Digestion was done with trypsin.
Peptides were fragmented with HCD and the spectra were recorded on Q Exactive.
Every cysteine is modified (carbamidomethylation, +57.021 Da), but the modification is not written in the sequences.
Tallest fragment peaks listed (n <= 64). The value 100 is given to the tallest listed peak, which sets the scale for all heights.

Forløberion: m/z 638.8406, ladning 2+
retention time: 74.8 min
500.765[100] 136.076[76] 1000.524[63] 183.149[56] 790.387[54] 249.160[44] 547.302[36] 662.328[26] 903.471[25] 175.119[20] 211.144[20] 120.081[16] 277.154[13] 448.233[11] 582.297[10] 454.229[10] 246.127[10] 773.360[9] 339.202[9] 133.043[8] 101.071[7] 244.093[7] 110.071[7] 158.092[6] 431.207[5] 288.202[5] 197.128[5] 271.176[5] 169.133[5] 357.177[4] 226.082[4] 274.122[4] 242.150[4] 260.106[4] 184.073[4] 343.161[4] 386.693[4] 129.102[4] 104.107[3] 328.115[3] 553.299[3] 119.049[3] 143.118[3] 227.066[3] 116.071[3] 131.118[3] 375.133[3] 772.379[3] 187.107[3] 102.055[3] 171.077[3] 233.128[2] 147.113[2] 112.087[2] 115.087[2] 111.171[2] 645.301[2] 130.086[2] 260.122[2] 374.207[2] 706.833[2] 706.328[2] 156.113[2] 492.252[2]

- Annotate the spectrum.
    175.12 y1
  288.20 y2
  448.23 y3
  547.30 y4
  662.33 y5
  790.39 y6
  903.47 y7
  1000.52 y8
  500.77 y8^2
  582.30 y9^2
  277.15 b2
  374.21 b3
  158.09 y1-17
  271.18 y2-17
  431.21 y3-17
  645.30 y5-17
  772.38 y6-18
  773.36 y6-17
  386.69 y6-18^2
  492.25 y8-17^2
  249.16 a2
  183.15 int PL-28
  211.14 int PL
  242.15 int LQ
  244.09 int QD
  246.13 int CI-28
  260.11 int VC
  274.12 int CI
  339.20 int PLQ
  343.16 int QDV
  357.18 int LQD
  375.13 int DVC
  454.23 int PLQD
  553.30 int PLQDV
  101.07 immonium Q
  112.09 immonium R-17
  133.04 immonium C(cam)
  136.08 immonium Y

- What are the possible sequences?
  IYPLQDVCIR - 99%

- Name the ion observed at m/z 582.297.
  The ion y9^2 gives the peak at m/z 582.297; it corresponds to the last 9 residues (YPLQDVCIR), charge 2+.

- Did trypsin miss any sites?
  Missed sites: 0.

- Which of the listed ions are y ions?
  y1, y2, y3, y4, y5, y6, y7, y8 and y9.